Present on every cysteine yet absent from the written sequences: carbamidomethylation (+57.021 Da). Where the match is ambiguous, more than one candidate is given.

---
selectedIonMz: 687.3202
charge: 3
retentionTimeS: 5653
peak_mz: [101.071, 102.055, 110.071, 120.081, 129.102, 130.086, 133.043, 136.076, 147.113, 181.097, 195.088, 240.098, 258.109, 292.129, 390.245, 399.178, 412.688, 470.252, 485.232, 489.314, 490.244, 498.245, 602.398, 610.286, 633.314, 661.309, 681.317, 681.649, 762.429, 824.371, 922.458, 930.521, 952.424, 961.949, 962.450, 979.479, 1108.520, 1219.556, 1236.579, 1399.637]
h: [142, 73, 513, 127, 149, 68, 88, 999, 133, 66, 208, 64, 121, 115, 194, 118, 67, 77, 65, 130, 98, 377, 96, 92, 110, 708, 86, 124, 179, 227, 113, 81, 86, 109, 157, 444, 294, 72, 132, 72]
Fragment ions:
- y1 +K, 147.113
- y3 +RS, 390.245
- y4 +V, 489.314
- y5 +L, 602.398
- y6 +C, 762.429
- y7 +C, 922.458
- y8 +G, 979.479
- y8²⁺, 490.244
- y9 +E, 1108.520
- y10 +Q, 1236.579
- y11 +Y, 1399.637
- y16²⁺, 961.949
- b2 +HG, 195.088
- b4 +GF, 399.178
- b5 +V, 498.245
- b6 +Y, 661.309
- b7 +Y, 824.371
- b7²⁺, 412.688
- b8 +Q, 952.424
- y1-H2O, 129.102
- y1-NH3, 130.086
- y8-NH3, 962.450
- y10-NH3, 1219.556
- y10-NH3²⁺, 610.286
- a5, 470.252
- a6, 633.314
- p-H2O³⁺, 681.317
- p-NH3³⁺, 681.649
- internal-QE-H2O, 240.098
- internal-QE, 258.109
- internal-YQ, 292.129
- Q immonium, 101.071
- E immonium, 102.055
- H immonium, 110.071
- F immonium, 120.081
- C(cam) immonium, 133.043
- Y immonium, 136.076
Peptide: HGGFVYYQEGCCLVRSK, probability 99%
Elemental formula: C90H134N26O26S2; Precursor error: -0.8 ppm; Explained intensity: 97%; From protein: Prolyl endopeptidase-like (PREPL, Q4J6C6); Location: 117-133; Taxon: Homo sapiens; Neutral mass: 2058.939 Da; Residues the ladder does not order: G3-F4, R15-S16

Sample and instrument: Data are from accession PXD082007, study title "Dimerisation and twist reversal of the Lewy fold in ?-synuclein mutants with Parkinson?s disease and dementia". The specimen is from Homo sapiens. Sample conditions: material: brain; extract: sarkosyl-insoluble fraction; method: label-free LC-MS/MS, Q Exactive Plus. Peptides were produced with trypsin as the protease. The fragments were produced by HCD.